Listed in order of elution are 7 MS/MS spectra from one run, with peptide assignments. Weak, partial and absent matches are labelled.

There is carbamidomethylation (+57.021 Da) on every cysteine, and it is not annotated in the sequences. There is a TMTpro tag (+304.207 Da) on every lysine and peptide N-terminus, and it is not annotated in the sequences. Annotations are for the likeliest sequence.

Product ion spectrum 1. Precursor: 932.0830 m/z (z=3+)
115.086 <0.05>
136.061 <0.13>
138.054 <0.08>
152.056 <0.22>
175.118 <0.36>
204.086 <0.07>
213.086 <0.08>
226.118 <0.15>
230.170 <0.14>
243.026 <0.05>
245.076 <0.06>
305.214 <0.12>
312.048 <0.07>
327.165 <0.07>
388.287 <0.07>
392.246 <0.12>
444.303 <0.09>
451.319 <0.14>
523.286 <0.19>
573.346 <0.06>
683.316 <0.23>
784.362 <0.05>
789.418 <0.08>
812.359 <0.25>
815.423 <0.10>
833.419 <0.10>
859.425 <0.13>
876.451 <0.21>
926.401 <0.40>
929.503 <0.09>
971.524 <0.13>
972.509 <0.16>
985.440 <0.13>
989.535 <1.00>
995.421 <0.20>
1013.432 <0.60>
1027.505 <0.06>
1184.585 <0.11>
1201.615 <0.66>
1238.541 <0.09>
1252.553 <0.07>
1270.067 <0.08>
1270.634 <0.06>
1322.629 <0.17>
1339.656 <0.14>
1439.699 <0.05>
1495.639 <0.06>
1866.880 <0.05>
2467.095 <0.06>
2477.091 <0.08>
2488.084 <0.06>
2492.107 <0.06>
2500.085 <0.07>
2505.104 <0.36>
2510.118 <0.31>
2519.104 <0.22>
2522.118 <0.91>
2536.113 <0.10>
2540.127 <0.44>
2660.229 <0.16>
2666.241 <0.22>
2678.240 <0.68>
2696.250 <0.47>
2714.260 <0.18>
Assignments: 989.535 -> y8 | 1201.615 -> y10 | 1013.432 -> b6 | 926.401 -> b5 | 175.118 -> y1 | 812.359 -> b4 | 683.316 -> b3 | 876.451 -> y7 | 995.421 -> b6-H2O | 523.286 -> b2 | 972.509 -> y8-NH3 | 226.118 -> PQ internal | 985.440 -> a6 | 859.425 -> y7-NH3 | 971.524 -> y8-H2O | 392.246 -> b1 | 305.214 -> cleaved tag | 1184.585 -> y10-NH3 | 444.303 -> y3 | 1238.541 -> b8 | 789.418 -> y6 | 213.086 -> PD internal | 327.165 -> PQT internal | 1270.634 -> y11-H3PO4 | 573.346 -> y4 | 1495.639 -> b11-H3PO4 | 784.362 -> a4
Best match: SMCENSPQTSS[+79.9663]PDLSSEELRR
Certainty: fairly high, 95%

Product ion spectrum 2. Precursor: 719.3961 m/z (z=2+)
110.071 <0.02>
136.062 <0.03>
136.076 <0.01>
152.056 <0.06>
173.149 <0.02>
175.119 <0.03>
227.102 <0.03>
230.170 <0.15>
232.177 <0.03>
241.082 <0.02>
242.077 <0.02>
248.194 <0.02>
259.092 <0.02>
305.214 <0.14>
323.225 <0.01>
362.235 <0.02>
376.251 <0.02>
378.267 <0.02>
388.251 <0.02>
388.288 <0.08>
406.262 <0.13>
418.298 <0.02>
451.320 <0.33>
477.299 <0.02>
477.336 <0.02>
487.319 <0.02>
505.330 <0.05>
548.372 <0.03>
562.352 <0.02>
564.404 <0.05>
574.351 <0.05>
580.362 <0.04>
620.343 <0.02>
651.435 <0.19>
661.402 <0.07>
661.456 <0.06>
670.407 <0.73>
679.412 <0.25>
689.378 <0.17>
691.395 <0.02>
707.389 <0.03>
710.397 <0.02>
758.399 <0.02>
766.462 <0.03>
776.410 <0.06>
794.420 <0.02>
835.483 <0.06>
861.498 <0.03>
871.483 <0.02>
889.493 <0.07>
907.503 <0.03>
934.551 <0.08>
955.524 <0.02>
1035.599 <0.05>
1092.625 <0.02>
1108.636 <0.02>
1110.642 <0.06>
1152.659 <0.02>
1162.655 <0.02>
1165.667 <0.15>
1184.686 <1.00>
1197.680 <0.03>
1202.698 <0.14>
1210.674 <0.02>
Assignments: 670.407 -> prec-H3PO4²⁺ | 451.320 -> y1 | 651.435 -> y3 | 689.378 -> b4-H3PO4 | 305.214 -> cleaved tag | 406.262 -> b1 | 934.551 -> y6-H3PO4 | 889.493 -> b6-H3PO4 | 776.410 -> b5-H3PO4 | 835.483 -> y5-H3PO4 | 505.330 -> b2 | 564.404 -> y2 | 574.351 -> b3-H3PO4 | 766.462 -> y4 | 487.319 -> b2-H2O | 710.397 -> prec-H2O²⁺ | 378.267 -> a1 | 477.336 -> a2
Best match: TVS[+79.9663]DSIK
Certainty: high, 99%

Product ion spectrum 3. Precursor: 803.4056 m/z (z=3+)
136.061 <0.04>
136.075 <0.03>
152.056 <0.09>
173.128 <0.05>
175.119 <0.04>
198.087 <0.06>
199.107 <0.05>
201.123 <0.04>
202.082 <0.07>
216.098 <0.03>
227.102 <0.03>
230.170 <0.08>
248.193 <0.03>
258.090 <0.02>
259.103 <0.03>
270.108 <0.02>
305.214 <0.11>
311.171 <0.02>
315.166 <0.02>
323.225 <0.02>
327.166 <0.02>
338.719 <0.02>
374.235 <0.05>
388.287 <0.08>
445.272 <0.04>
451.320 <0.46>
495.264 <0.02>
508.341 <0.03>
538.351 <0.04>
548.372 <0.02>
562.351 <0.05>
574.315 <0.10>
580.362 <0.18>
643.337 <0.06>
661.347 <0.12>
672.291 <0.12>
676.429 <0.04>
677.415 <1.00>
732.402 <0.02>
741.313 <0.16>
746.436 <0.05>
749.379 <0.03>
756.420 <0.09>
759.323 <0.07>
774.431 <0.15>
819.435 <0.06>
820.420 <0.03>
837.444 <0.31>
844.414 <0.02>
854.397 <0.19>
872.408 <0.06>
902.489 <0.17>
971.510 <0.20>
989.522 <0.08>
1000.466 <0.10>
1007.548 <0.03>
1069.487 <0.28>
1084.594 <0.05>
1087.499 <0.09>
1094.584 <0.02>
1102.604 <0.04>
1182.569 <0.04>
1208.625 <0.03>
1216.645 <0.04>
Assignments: 677.415 -> y3 | 451.320 -> y1 | 837.444 -> y4 | 1069.487 -> b7-H2O | 854.397 -> b5-H2O | 580.362 -> y2 | 902.489 -> b6-H3PO4 | 741.313 -> b4-H2O | 774.431 -> b5-H3PO4 | 672.291 -> b3 | 305.214 -> cleaved tag | 1000.466 -> b6 | 574.315 -> b3-H3PO4 | 1087.499 -> b7 | 989.522 -> b7-H3PO4 | 202.082 -> NS internal | 759.323 -> b4 | 819.435 -> y4-H2O | 198.087 -> QS-H2O internal | 872.408 -> b5 | 562.351 -> y2-H2O | 173.128 -> SL-CO internal | 199.107 -> PE-CO internal | 201.123 -> SL internal | 1102.604 -> b8-H3PO4 | 1182.569 -> b8-H2O | 445.272 -> b2-H3PO4 | 1216.645 -> b9-H3PO4 | 227.102 -> PE internal | 216.098 -> QS internal | 259.103 -> NSG internal | 820.420 -> y4-NH3 | 1007.548 -> y6 | 1208.625 -> y8 | 1094.584 -> y7 | 315.166 -> SLN internal | 844.414 -> a5 | 258.090 -> CP internal
Best match: S[+79.9663]AESLQSLNSGLCPEK
Certainty: high, 99%

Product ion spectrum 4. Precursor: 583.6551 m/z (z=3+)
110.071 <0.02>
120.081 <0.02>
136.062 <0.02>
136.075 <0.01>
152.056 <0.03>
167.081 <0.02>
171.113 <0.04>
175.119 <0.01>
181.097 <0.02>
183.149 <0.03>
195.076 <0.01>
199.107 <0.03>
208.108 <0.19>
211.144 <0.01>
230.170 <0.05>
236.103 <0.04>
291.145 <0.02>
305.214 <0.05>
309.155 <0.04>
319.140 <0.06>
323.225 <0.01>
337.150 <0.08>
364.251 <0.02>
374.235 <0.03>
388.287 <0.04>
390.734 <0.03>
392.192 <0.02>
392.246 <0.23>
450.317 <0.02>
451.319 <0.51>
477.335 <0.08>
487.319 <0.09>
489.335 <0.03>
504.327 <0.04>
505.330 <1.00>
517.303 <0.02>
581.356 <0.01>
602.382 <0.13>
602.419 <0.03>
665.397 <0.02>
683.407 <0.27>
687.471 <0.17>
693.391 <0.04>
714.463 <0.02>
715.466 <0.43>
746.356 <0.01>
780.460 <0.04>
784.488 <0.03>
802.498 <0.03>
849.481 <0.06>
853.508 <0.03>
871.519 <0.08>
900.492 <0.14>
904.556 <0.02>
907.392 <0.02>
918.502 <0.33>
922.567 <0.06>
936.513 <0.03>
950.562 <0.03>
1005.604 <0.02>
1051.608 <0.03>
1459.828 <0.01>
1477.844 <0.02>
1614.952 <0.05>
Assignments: 505.330 -> b2 | 451.319 -> y1 | 715.466 -> b4 | 683.407 -> y3 | 392.246 -> b1 | 687.471 -> a4 | 602.382 -> b3 | 487.319 -> b2-H2O | 871.519 -> b6-H3PO4 | 477.335 -> a2 | 849.481 -> y5-H3PO4 | 305.214 -> cleaved tag | 780.460 -> y4 | 171.113 -> PT-CO internal | 390.734 -> y4²⁺ | 802.498 -> b5 | 183.149 -> LP-CO internal | 936.513 -> y6-H3PO4 | 199.107 -> PT internal | 784.488 -> b5-H2O | 181.097 -> PT-H2O internal | 665.397 -> y3-H2O | 364.251 -> a1 | 211.144 -> LP internal
Best match: SLPLSS[+79.9663]PTMK
Certainty: high, 99%

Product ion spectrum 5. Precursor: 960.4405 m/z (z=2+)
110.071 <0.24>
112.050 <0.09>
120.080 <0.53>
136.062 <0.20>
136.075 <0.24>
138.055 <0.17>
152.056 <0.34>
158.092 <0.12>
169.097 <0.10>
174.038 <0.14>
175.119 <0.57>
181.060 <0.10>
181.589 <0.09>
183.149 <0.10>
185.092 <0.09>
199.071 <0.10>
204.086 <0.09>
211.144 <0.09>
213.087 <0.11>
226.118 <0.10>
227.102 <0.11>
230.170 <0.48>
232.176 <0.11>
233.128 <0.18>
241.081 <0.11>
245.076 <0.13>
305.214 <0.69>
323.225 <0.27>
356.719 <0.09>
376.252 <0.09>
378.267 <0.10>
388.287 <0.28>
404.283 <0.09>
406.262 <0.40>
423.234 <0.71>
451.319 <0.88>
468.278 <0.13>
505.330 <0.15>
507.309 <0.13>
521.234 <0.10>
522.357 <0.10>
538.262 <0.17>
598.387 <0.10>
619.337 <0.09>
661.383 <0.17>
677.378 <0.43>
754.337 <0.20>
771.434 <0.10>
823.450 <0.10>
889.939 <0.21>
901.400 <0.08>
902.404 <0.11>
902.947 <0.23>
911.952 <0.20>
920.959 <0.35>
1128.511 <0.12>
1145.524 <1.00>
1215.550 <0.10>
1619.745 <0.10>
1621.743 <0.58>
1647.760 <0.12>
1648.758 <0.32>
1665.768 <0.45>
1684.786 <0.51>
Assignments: 1145.524 -> y9 | 423.234 -> y3 | 305.214 -> cleaved tag | 175.119 -> y1 | 120.080 -> F immonium | 677.378 -> b4-H3PO4 | 406.262 -> b1 | 754.337 -> y6 | 538.262 -> y4 | 507.309 -> b2 | 158.092 -> y1-NH3 | 378.267 -> a1 | 521.234 -> y4-NH3 | 901.400 -> y7
Best match: TTTS[+79.9663]PFFSEDTFR
Certainty: fairly high, 85%
Alternatives: TTT[+79.9663]SPFFSEDTFR [very low, 15%]

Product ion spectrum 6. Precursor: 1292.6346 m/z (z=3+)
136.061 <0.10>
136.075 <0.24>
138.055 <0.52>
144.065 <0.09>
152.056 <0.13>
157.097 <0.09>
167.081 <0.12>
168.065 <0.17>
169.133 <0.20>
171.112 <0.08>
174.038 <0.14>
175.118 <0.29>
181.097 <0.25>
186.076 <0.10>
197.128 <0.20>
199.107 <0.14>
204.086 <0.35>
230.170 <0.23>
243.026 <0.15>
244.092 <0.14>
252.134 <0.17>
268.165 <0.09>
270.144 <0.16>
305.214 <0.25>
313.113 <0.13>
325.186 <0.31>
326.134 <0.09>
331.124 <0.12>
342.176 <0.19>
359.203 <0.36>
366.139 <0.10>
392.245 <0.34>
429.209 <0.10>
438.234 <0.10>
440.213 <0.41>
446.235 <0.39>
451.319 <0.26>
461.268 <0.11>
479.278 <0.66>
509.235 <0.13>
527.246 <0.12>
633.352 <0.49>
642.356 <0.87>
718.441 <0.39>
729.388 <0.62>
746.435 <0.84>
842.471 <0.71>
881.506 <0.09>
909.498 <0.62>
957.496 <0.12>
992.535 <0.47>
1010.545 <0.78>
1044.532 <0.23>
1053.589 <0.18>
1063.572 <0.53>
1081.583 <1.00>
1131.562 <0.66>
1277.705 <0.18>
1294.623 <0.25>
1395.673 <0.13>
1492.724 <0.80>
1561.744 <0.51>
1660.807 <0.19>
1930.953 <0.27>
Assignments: 1081.583 -> b8 | 642.356 -> y6 | 746.435 -> b5 | 1492.724 -> y14 | 1010.545 -> b7 | 842.471 -> y8 | 479.278 -> b2 | 1131.562 -> y11 | 909.498 -> b6 | 729.388 -> y7 | 1063.572 -> b8-H2O | 1561.744 -> y15-H3PO4 | 633.352 -> b4 | 992.535 -> b7-H2O | 440.213 -> PVQD internal | 446.235 -> y4 | 718.441 -> a5 | 359.203 -> y3 | 392.245 -> b1 | 325.186 -> PVQ internal | 175.118 -> y1 | 181.097 -> PT-H2O internal | 1294.623 -> y12 | 305.214 -> cleaved tag | 136.075 -> Y immonium | 1044.532 -> y10 | 169.133 -> PV-CO internal | 197.128 -> PV internal | 1660.807 -> y16-H3PO4 | 342.176 -> y3-NH3 | 1277.705 -> b10 | 1053.589 -> a8 | 252.134 -> TAP-H2O internal | 270.144 -> TAP internal | 199.107 -> PT internal | 244.092 -> QD internal | 313.113 -> QDS-H2O internal | 1395.673 -> y13 | 527.246 -> PVQDS internal | 331.124 -> QDS internal | 957.496 -> y9 | 461.268 -> b2-H2O | 429.209 -> y4-NH3 | 881.506 -> a6 | 268.165 -> PGL internal | 171.112 -> GL internal
Best match: SSPGLYTAPVQDSLQPTAVS[+79.9663]PTYSSDISPVSPSR
Certainty: fairly high, 95%

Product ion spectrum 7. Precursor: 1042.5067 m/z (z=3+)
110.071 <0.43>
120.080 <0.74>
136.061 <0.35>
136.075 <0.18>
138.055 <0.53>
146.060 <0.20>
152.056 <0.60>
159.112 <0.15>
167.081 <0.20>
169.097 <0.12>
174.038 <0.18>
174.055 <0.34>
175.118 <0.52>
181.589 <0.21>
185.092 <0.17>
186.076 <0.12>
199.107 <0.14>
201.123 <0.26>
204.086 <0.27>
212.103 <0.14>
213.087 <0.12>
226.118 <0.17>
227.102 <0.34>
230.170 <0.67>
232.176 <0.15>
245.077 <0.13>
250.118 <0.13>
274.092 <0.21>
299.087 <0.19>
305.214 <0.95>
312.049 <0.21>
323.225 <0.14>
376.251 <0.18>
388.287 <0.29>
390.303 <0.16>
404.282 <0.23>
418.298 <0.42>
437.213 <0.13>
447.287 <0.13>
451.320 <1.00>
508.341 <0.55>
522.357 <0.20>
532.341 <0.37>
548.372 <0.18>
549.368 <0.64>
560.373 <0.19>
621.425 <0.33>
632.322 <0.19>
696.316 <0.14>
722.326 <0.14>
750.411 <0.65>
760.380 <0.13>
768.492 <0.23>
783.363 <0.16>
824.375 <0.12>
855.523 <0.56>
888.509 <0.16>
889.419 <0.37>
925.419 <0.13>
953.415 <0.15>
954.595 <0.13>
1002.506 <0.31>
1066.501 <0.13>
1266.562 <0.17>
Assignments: 451.320 -> y1 | 305.214 -> cleaved tag | 120.080 -> F immonium | 855.523 -> y5 | 508.341 -> y2 | 110.071 -> H immonium | 889.419 -> b5-CH4SO | 621.425 -> y3 | 1002.506 -> b6-CH4SO | 768.492 -> y4 | 632.322 -> b3-CH4SO | 1266.562 -> b8-H3PO4 | 953.415 -> b5 | 696.316 -> b3 | 760.380 -> b4-CH4SO | 1066.501 -> b6 | 925.419 -> a5 | 954.595 -> y6 | 824.375 -> b4
Best match: M[+15.9949]EDQELMS[+79.9663]PEHTLETVSFLGK
Certainty: medium, 65%
Alternatives: M[+15.9949]EDQELMSPEHTLET[+79.9663]VSFLGK [very low, 20%]; M[+15.9949]EDQELMSPEHT[+79.9663]LETVSFLGK [very low, 10%]

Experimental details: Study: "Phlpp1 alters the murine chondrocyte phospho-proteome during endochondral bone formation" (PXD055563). The material is from Mus musculus. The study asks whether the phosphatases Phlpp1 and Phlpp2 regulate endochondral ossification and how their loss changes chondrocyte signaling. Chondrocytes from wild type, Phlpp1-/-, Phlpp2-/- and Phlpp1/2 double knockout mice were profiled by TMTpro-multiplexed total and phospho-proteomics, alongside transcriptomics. Experimental condition: material: chondrocytes; extract: phosphopeptide enriched (Fe-NTA); fraction: 07. Enzyme used for proteolysis: trypsin. Data were collected on Orbitrap Fusion Lumos.